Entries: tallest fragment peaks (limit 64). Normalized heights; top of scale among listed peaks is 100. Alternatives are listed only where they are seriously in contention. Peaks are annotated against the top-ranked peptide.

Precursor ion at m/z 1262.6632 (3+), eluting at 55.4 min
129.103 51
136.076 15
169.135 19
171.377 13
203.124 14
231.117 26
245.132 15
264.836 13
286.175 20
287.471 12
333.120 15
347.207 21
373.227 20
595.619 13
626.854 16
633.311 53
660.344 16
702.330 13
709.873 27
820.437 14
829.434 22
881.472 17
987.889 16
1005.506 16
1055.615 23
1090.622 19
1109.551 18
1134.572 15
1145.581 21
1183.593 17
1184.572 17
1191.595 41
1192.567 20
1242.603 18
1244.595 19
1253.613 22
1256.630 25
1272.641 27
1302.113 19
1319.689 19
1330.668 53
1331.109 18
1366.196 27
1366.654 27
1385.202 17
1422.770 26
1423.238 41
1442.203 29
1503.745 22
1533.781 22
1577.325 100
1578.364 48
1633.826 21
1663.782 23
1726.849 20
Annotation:
347.207 y3
1134.572 y11
1191.595 y12
1319.689 y13
660.344 y13 2+
709.873 y14 2+
1533.781 y15
1145.581 y22 2+
1330.668 y26 2+
1366.196 y27 2+
1577.325 y31 2+
373.227 b3
633.311 b5
829.434 b7
1055.615 b9
1256.630 p-H2O 3+
Call: MKLMEPVILAGEALSNIDVDIDVKGGGIVSQMDATR
Estimated probability: 90%
Explained intensity: 39%
Backbone bonds with an ion: 12 of 35
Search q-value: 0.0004
Protein: Small ribosomal subunit protein uS9 (rps9, Q6LXM5)
Organism: Methanococcus maripaludis
Precursor neutral mass: 3784.968 Da
Stretches of unproven order: M1-L3, M4-E5, P6-V7, G11-L14, S15-I21, G26-D33, A34-R36

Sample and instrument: Species listed for the study: Nitratidesulfovibrio vulgaris str. Hildenborough and Methanococcus maripaludis S2. Experimental condition: treatment: monoculture; material: whole cells; medium: CCMA medium, anaerobic, 37 °C; time: stationary phase. Proteins were subjected to digestion with trypsin. The fragmentation method was HCD, and the measurements were made on Orbitrap Exploris 480.